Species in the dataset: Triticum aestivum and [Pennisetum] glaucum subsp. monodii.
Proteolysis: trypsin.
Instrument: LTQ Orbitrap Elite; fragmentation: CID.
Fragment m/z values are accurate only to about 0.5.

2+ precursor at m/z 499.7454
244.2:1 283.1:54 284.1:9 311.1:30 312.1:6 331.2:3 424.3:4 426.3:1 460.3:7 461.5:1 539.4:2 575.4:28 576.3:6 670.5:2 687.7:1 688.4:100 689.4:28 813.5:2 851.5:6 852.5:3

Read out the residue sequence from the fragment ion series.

Converting the precursor at m/z 499.7454 (2+) to neutral mass gives 997.476 Da.

y ladder (C-terminus first), start = water + proton (19.018):
y2 244.2: +225.2 = possibly K/Q + P
y3 331.2: +87.0 = S
y4 460.3: +129.1 = E
y5 575.4: +115.1 = D
y6 688.4: +113.0 = L/I
y7 851.5: +163.1 = Y
Beyond the last y ion, up to the whole peptide (MH+): 147.0 = F

b ladder from the N-terminus, baseline proton = 1.007:
b2 311.1: +310.1 = possibly F + Y, or M(+15.99) + Y
b3 424.3: +113.2 = L/I
b4 539.4: +115.1 = D

From these steps alone: FYLDES<225.2>. L stands for leucine or isoleucine, which have the same mass.

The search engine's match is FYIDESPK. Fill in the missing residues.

PK weighs 225.148, for the gap of 225.2.
The peptide's calculated mass is 997.476 Da.

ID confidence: 99%
Fragment annotation:
y2: 244.2
a2: 283.1
b2: 311.1
y3: 331.2
b3: 424.3
y4: 460.3
y4 M+1: 461.5
b4: 539.4
y5: 575.4
y5 M+1: 576.3
y6-H2O: 670.5
y6: 688.4
y6 M+1: 689.4
y7: 851.5